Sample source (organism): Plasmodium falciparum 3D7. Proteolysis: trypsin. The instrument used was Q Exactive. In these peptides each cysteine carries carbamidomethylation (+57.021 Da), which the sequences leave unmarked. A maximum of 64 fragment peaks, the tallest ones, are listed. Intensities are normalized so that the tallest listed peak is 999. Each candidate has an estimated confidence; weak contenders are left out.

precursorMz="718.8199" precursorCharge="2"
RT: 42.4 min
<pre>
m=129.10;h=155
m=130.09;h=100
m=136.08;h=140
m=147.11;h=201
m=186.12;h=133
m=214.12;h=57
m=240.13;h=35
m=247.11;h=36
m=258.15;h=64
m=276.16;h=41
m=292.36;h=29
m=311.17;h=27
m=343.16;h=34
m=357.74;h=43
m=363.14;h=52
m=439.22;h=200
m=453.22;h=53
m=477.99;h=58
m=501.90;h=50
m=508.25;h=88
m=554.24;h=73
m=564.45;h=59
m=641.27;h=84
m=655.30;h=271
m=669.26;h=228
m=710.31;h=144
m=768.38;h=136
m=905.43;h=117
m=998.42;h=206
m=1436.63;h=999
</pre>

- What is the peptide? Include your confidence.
  - [Gln->pyro-Glu]-QYEQHLTDYEK (prob. 0.99)

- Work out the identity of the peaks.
  1436.63 -> prec, 655.30 -> y5, 669.26 -> b5, 998.42 -> b8, 147.11 -> y1, 439.22 -> y3, 710.31 -> prec-NH3²⁺, 136.08 -> immonium Y, 768.38 -> y6, 905.43 -> y7, 130.09 -> y1-NH3, 508.25 -> y8-H2O²⁺, 641.27 -> a5, 554.24 -> y4, 258.15 -> y2-H2O, 453.22 -> y7²⁺, 276.16 -> y2, 247.11 -> a2